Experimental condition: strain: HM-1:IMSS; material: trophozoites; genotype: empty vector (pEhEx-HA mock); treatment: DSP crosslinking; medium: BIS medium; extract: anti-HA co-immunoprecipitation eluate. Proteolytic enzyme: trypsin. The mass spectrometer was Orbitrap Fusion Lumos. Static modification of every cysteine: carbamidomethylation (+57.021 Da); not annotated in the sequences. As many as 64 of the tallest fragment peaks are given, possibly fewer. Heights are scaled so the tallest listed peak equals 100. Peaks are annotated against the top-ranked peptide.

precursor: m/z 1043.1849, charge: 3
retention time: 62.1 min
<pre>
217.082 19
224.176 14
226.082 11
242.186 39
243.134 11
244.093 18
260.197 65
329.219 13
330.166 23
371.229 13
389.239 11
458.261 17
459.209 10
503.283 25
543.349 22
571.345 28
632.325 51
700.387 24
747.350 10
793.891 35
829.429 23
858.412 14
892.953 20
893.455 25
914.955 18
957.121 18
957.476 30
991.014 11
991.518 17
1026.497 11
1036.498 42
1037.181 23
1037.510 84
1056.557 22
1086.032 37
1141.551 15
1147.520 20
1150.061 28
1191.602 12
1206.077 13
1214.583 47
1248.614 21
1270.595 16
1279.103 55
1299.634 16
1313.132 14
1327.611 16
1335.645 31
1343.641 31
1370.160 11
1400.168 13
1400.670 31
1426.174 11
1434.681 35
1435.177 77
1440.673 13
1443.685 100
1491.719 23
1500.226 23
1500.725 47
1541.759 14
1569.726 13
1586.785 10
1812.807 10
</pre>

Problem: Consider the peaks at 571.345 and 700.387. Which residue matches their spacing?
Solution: The gap comes to 129.042. The residue that fits is glutamate (E), residue mass 129.043.

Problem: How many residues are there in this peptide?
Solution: 28 residues in total.

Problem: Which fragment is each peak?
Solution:
260.197 → y2 +IK
389.239 → y3 +E
503.283 → y4 +N
632.325 → y5 +E
747.350 → y6 +D
1147.520 → y11
1343.641 → y13 +PV
1586.785 → y15 +SR
793.891 → y15^2
858.412 → y16^2 +E
914.955 → y17^2 +L
1036.498 → y19^2 +NE
1086.032 → y20^2 +V
1150.061 → y21^2 +Q
1214.583 → y22^2 +E
1279.103 → y23^2 +E
1335.645 → y24^2 +L
1400.168 → y25^2 +E
1443.685 → y26^2 +S
1500.226 → y27^2 +I
242.186 → b2 +KI
329.219 → b3 +S
458.261 → b4 +E
571.345 → b5 +L
700.387 → b6 +E
829.429 → b7 +E
1056.557 → b9 +QV
1299.634 → b11 +NE
1541.759 → b13 +LE
892.953 → b15^2 +SR
991.014 → b17^2 +PV
1248.614 → b23^2
1313.132 → b24^2 +E
1370.160 → b25^2 +N
1434.681 → b26^2 +E
371.229 → y3-H2O
1141.551 → y21-NH3^2
1206.077 → y22-NH3^2
1270.595 → y23-NH3^2
1435.177 → y26-NH3^2
1491.719 → y27-NH3^2
224.176 → b2-H2O
1426.174 → b26-NH3^2
543.349 → a5
1037.181 → parent-H2O^3
1037.510 → parent-NH3^3
217.082 → int SE
226.082 → int NE-H2O
243.134 → int EL
244.093 → int NE
330.166 → int ISE
459.209 → int SELE
893.455 → b15^2 13C
991.518 → b17^2 13C
1400.670 → y25^2 13C
1500.725 → y27^2 13C

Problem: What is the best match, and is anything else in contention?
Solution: KISELEEQVNELESRPVGTGNADENEIK
Certainty: confident

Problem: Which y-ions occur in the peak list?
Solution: y2, y3, y4, y5, y6, y11, y13, y15, y16, y17, y19, y20, y21, y22, y23, y24, y25, y26 and y27.

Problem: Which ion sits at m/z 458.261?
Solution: m/z 458.261: b4, the first 4 residues (KISE), charge 1+.

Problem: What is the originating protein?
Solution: Myosin heavy chain (EHI_110180, C4LU72), residues 1553 to 1580.